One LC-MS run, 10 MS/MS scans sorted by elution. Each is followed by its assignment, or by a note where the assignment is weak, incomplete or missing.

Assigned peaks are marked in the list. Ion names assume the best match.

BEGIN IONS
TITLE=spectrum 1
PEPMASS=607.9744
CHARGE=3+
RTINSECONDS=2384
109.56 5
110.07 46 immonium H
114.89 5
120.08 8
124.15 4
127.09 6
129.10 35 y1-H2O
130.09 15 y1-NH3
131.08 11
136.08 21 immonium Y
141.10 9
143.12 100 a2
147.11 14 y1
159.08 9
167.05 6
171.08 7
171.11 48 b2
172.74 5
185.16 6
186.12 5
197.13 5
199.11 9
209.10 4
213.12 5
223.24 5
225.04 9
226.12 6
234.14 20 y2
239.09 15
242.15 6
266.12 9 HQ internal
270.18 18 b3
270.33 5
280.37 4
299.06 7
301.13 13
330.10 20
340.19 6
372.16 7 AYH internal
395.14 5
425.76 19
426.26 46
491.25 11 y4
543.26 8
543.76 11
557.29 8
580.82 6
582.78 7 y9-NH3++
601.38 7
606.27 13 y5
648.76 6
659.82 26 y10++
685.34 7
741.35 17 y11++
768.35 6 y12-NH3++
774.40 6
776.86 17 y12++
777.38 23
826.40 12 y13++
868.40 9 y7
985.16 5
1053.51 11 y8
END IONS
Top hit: GLVAYHQK[Carbamidomethyl]YVDEQSK
Confidence: medium, 75%

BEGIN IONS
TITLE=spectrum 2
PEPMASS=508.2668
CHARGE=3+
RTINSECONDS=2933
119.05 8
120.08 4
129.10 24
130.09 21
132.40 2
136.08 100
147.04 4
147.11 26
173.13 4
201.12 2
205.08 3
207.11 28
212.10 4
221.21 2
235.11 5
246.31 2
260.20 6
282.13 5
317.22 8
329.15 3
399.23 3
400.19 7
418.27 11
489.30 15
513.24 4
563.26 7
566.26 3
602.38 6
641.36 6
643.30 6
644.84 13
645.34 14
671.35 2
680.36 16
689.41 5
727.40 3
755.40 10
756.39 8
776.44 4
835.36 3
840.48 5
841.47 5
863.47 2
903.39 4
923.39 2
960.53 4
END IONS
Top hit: not identified

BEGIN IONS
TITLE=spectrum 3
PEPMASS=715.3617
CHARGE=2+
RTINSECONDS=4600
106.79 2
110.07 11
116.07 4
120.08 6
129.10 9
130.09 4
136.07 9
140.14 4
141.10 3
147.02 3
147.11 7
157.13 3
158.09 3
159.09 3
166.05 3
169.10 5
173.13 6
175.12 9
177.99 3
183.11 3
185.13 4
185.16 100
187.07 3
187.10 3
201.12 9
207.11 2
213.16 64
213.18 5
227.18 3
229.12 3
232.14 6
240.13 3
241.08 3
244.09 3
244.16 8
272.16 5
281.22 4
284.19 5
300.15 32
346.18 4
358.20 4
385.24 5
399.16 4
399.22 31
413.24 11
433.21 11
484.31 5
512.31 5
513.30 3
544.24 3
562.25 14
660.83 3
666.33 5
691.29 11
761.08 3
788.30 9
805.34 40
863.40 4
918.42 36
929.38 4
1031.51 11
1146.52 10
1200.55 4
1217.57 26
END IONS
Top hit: none found

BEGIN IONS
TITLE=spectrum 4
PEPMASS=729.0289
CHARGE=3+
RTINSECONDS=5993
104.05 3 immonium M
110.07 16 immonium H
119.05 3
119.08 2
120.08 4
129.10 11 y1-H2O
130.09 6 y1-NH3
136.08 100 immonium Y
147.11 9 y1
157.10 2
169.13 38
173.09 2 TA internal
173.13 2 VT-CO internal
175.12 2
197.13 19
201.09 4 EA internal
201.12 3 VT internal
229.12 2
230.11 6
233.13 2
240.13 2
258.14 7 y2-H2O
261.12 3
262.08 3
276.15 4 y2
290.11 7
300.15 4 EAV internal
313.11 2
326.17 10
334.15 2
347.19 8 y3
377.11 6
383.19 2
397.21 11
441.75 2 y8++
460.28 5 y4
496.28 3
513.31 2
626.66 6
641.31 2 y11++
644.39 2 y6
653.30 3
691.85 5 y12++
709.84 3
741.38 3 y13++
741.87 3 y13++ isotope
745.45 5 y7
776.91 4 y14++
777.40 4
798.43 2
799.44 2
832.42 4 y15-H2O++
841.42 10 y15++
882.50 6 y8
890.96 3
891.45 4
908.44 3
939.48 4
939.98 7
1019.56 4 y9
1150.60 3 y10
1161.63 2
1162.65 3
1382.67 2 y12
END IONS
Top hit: NYP[Oxidation]IEAVTMMHHTALLAEK
Confidence: high, 99%

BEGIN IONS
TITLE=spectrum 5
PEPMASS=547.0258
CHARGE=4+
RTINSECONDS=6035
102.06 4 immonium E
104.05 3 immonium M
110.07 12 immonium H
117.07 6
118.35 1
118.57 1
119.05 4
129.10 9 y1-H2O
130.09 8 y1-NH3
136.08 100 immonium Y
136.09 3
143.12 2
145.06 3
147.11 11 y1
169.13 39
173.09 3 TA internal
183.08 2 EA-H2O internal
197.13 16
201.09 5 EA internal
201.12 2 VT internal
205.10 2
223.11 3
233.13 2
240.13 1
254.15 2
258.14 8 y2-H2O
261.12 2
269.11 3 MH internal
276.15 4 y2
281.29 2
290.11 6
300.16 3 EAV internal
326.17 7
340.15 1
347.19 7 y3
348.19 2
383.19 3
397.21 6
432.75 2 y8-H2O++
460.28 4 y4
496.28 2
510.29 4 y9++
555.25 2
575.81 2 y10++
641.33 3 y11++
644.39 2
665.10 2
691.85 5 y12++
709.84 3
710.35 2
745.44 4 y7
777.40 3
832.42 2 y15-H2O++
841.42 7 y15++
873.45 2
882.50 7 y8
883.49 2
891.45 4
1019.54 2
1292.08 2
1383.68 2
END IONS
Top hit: NYP[Oxidation]IEAVTMMHHTALLAEK
Confidence: high, 99%

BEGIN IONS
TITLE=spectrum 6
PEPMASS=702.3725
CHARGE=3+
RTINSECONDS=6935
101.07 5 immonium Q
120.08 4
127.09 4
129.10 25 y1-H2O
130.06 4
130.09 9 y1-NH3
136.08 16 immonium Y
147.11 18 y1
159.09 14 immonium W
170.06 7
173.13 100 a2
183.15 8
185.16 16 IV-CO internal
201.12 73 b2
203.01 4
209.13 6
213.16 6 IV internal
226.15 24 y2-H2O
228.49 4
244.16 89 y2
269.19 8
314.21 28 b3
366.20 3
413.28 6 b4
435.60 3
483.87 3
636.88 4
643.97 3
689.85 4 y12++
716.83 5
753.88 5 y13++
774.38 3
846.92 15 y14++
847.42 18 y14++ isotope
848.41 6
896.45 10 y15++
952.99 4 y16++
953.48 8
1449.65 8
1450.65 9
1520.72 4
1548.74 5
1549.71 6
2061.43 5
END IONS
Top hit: SLIVWQLTRD[Methyl]DSNYGVPK
Confidence: very low, 15%
Other possibilities: SLIVWQLTRDD[Methyl]SNYGVPK (very low, 15%); SLIVWQLTR[Methyl]DDSNYGVPK (very low, 5%)
These differ only in where the modification sits.

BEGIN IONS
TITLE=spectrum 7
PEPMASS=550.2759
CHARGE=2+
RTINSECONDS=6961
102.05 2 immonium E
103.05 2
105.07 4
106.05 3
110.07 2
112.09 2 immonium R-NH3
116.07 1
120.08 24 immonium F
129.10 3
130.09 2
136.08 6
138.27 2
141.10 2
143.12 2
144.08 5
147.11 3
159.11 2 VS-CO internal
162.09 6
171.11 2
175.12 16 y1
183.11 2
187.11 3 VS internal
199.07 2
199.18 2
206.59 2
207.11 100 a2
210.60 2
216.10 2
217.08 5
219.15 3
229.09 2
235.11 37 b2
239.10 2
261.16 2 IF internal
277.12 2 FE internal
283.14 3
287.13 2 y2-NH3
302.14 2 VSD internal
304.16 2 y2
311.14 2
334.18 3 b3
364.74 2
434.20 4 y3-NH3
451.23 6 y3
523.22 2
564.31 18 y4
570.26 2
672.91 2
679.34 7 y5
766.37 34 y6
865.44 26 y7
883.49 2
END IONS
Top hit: SFVSDIFER
Confidence: high, 99%

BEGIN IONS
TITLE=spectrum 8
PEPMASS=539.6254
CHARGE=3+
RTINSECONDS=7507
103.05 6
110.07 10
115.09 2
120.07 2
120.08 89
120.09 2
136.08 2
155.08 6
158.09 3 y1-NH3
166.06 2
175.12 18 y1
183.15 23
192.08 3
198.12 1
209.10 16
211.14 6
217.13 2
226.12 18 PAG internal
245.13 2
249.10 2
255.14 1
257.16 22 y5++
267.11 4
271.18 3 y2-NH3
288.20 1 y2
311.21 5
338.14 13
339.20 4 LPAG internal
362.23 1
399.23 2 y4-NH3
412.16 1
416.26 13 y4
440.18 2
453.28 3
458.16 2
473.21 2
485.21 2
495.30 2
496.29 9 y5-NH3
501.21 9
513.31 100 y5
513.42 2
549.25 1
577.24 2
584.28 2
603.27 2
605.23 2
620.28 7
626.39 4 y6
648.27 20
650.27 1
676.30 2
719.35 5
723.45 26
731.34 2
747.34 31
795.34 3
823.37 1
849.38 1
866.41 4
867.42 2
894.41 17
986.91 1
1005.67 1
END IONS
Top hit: MMVDEQKKLPAGLR isolated at M+1
Confidence: fairly high, 85%

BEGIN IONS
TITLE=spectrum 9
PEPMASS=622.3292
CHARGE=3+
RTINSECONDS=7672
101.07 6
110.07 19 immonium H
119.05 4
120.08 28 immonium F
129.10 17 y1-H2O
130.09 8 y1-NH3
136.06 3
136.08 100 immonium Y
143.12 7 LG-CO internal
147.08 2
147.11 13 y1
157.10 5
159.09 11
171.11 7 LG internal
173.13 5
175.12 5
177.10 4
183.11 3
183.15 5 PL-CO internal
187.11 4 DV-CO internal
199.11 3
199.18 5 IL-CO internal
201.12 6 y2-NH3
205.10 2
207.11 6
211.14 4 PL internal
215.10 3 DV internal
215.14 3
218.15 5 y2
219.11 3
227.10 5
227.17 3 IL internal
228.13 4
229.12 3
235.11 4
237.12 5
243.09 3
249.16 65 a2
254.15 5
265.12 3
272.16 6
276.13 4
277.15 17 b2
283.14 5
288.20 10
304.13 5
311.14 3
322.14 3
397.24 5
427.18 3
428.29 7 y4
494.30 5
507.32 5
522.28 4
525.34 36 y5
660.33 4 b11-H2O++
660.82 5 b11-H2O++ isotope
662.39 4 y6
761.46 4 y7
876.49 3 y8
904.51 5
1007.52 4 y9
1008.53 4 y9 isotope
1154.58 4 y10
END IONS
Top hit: YILGNFFMDVHPPLAK isolated at M+3
Confidence: fairly high, 95%

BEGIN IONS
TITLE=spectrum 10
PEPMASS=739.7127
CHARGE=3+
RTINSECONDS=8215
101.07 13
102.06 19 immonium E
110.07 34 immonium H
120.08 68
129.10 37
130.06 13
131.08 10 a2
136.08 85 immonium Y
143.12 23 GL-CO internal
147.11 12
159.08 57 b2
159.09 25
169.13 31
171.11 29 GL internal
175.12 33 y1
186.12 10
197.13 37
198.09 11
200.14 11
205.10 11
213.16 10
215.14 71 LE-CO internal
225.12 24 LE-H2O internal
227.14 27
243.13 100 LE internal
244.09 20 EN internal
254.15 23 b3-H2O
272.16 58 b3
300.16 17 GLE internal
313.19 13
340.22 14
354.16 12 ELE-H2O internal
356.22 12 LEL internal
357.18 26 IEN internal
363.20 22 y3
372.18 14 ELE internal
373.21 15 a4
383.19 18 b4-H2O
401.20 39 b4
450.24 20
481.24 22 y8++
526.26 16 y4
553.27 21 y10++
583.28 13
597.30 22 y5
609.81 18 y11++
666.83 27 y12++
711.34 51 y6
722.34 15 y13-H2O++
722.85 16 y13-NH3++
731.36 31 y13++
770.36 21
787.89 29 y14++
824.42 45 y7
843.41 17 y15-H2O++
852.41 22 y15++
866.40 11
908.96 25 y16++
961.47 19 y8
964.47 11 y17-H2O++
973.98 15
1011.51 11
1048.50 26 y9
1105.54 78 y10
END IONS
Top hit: TGLELEIENIGSHLNAYTSR
Confidence: high, 99%

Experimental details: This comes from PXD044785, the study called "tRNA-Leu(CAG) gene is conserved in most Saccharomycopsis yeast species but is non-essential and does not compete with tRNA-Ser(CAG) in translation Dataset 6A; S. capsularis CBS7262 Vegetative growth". The origin of the sample is Saccharomycopsis capsularis. The study asks whether the conserved tRNA-Leu(CAG) gene in Saccharomycopsis yeasts causes CUG codons to be translated as leucine, particularly during sporulation. This dataset profiles the proteome of vegetatively grown S. capsularis CBS7262. One sample was analysed as a fractionated digest and as a whole cell lysate, to check CUG codon translation by mass spectrometry. Recorded for this sample: strain: CBS7262; material: cells; time: vegetative growth, 3 days; medium: YPD agar. The proteins had been digested by trypsin. Spectra from Q Exactive, fragmentation method HCD.